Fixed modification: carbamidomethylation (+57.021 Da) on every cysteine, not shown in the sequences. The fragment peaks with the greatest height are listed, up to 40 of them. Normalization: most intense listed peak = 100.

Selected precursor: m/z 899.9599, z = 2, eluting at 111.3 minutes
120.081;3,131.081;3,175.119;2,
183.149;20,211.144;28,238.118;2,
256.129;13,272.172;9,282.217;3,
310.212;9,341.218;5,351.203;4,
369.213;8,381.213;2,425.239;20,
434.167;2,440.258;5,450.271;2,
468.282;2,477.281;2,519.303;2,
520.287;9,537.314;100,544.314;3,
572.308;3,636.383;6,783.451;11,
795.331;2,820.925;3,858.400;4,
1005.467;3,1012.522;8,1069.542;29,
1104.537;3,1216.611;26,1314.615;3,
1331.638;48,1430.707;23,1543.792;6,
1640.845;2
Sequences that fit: {"SAPLVDFGNDFVPPAPR": 0.99}
Theoretical neutral mass: 1797.9050 Da
Intensity explained: 95%
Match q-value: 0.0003
Source protein: Reticulon (RTN4, F1N405)
Location: 81-97
Organism: Bos taurus
Fragment annotation:
m/z 175.119: y1
m/z 272.172: y2
m/z 440.258: y4
m/z 537.314: y5
m/z 636.383: y6
m/z 783.451: y7
m/z 1012.522: y9
m/z 1069.542: y10
m/z 1216.611: y11
m/z 1331.638: y12
m/z 1430.707: y13
m/z 1543.792: y14
m/z 1640.845: y15
m/z 820.925: y15(2+)
m/z 256.129: b3
m/z 369.213: b4
m/z 468.282: b5
m/z 520.287: y5-NH3
m/z 1314.615: y12-NH3
m/z 238.118: b3-H2O
m/z 351.203: b4-H2O
m/z 450.271: b5-H2O
m/z 131.081: a2
m/z 341.218: a4
m/z 183.149: internal PL-CO
m/z 211.144: internal PL
m/z 310.212: internal PLV
m/z 425.239: internal PLVD
m/z 434.167: internal DFGN
m/z 572.308: internal PLVDF
m/z 120.081: imm. F

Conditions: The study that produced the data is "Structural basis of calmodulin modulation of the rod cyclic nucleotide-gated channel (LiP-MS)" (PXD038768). organism=Bos taurus. Recorded for this sample: material: rod outer segment membranes. The protease used was trypsin. Setup: Orbitrap Exploris 480, HCD.